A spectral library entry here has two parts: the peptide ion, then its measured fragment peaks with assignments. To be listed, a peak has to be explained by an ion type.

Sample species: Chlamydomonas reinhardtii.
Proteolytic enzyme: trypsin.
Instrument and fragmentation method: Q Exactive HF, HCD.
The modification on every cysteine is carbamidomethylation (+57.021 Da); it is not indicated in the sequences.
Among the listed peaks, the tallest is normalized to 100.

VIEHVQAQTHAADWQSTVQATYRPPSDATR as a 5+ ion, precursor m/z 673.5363
101.071	14 immonium Q
110.071	10 immonium H
136.075	7 immonium Y
159.092	25 immonium W
175.119	17 y1
185.165	12 a2
213.159	7 b2
228.134	6 int VQ
347.205	25 y3
450.235	6 y8^2
479.259	7 b4
529.594	9 b14^3
531.773	13 y9^2
572.292	9 b10^2
578.327	7 b5
582.294	27 y10^2
607.811	10 b11^2
617.813	63 y11^2
643.332	6 b12^2
643.832	7 b12^2 iso1
681.841	100 y12^2
700.849	51 b13^2
731.377	26 y13^2
743.359	16 y7
781.899	16 y14^2
793.890	19 b14^2
825.417	14 y15^2
825.916	19 y15^2 iso1
857.916	13 b15^2
892.427	12 b16-H2O^2
ID confidence: high, 99%

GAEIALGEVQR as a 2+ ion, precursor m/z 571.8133
101.071	33 a2
102.055	27 immonium E
129.066	75 b2
157.134	7 int IA-CO
158.092	9 y1-NH3
171.113	11 int LG
175.119	31 y1
185.129	10 int IA
201.087	6 int AE
215.139	14 int EI-CO
228.134	24 int VQ
230.113	6 a3
242.149	9 int ALG
243.134	9 int EI
258.108	72 b3
286.151	12 y2-NH3
296.161	6 int AEI-H2O
303.178	5 y2
314.170	6 int AEI
343.197	11 a4
353.183	7 b4-H2O
371.192	15 b4
385.216	5 y3-NH3
402.245	15 y3
414.235	12 a5
442.228	13 b5
531.288	10 y4
588.310	94 y5
701.394	72 y6
772.431	100 y7
885.514	20 y8
ID confidence: high, 99%

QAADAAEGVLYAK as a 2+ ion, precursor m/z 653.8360
101.072	27 a1
115.087	11 int AA-CO
129.102	60 y1-H2O
130.086	25 y1-NH3
136.076	69 immonium Y
143.082	17 int AA
147.113	61 y1
159.077	15 int AD-CO
172.108	87 a2
182.092	47 b2-H2O
183.077	33 b2-NH3
187.071	40 int AD
200.103	57 b2
200.140	16 y2-H2O
218.150	83 y2
253.129	19 b3-H2O
254.113	35 b3-NH3
258.108	45 int AAD
270.179	11 int GVL
271.140	23 b3
286.139	12 int EGV
329.146	10 int AADA
368.156	45 b4-H2O
369.141	100 b4-NH3
381.214	87 y3
439.194	13 b5-H2O
440.179	43 b5-NH3
494.297	52 y4
593.365	12 y5
639.277	11 b7-H2O
644.824	32 precursor-H2O^2
650.388	46 y6
696.292	25 b8-H2O
697.284	10 b8-NH3
779.429	49 y7
795.362	39 b9-H2O
796.354	18 b9-NH3
850.470	44 y8
908.444	39 b10-H2O
921.496	30 y9
1036.525	24 y10
1107.571	30 y11
ID confidence: high, 99%

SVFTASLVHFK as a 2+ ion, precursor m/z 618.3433
110.072	37 immonium H
120.081	99 immonium F
129.102	8 y1-H2O
130.086	5 y1-NH3
147.113	8 y1
159.113	100 a2
169.098	5 b2-H2O
187.108	38 b2
294.181	10 y2
334.175	4 b3
431.239	30 y3
516.285	4 y9-H2O^2
525.289	4 y9^2
530.309	9 y4
609.335	5 precursor-H2O^2
643.391	4 y5
730.428	14 y6
801.460	23 y7
902.513	15 y8
1031.570	4 y9-H2O
1049.576	15 y9
ID confidence: high, 99%

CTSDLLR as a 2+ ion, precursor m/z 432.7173
112.087	11 immonium R-NH3
133.043	64 a1
158.092	13 y1-NH3
175.119	82 y1
234.091	39 a2
262.085	10 b2
271.176	12 y2-NH3
288.203	29 y2
316.150	9 int SDL
401.287	65 y3
423.710	9 precursor-H2O^2
516.313	27 y4
603.346	100 y5
704.391	35 y6
ID confidence: high, 99%